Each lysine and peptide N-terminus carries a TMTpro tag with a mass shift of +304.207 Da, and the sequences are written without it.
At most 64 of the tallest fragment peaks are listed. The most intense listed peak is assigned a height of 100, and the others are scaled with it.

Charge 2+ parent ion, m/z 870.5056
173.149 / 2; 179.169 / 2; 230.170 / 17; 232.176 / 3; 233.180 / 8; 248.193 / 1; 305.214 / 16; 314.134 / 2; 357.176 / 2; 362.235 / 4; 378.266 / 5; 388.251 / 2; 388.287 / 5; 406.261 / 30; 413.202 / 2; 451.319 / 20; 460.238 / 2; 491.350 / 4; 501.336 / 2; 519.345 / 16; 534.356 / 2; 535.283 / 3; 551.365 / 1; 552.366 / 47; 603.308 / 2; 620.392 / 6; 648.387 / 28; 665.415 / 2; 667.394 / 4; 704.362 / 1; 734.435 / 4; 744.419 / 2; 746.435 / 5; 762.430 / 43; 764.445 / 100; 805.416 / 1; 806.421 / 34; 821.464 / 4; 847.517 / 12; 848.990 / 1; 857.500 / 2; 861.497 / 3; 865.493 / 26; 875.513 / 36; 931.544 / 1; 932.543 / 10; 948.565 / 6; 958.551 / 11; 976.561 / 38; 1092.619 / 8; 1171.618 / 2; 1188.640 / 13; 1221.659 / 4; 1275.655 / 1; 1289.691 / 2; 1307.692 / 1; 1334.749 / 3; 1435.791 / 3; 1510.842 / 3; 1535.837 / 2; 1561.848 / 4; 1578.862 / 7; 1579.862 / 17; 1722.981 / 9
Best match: TLENLTPDTK - confident, 99%
Theoretical neutral mass: 1738.9962 Da
Precursor mass error: +0.3 ppm
Matched intensity: 77%
Cleavages seen: 9 of 9
Organism: Mus musculus
Measured neutral mass: 1738.997 Da
Order not shown by the fragments: none
Fragment annotation: 764.445: y(4); 552.366: y(2); 762.430: b(4); 976.561: b(6); 875.513: b(5); 406.261: b(1); 648.387: b(3); 865.493: y(5); 451.319: y(1); 305.214: tag ion; 519.345: b(2); 1188.640: b(8); 847.517: a(5); 958.551: b(6)-18; 1092.619: y(7); 620.392: a(3); 948.565: a(6); 378.266: a(1); 746.435: y(4)-18; 491.350: a(2); 734.435: a(4); 667.394: y(3); 1221.659: y(8); 861.497: precursor-18^2; 1334.749: y(9); 501.336: b(2)-18; 1171.618: b(8)-17; 534.356: y(2)-18; 357.176: internal LEN; 1289.691: b(9); 744.419: b(4)-18; 314.134: internal TPD; 857.500: b(5)-18

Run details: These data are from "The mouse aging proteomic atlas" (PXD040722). organism=Mus musculus. Conditions of this sample: strain: C57BL/6J; genotype: wild type; mixed in run: ages 6, 15, 24 and 30 months. Enzyme: trypsin. Measured on Orbitrap Fusion Lumos.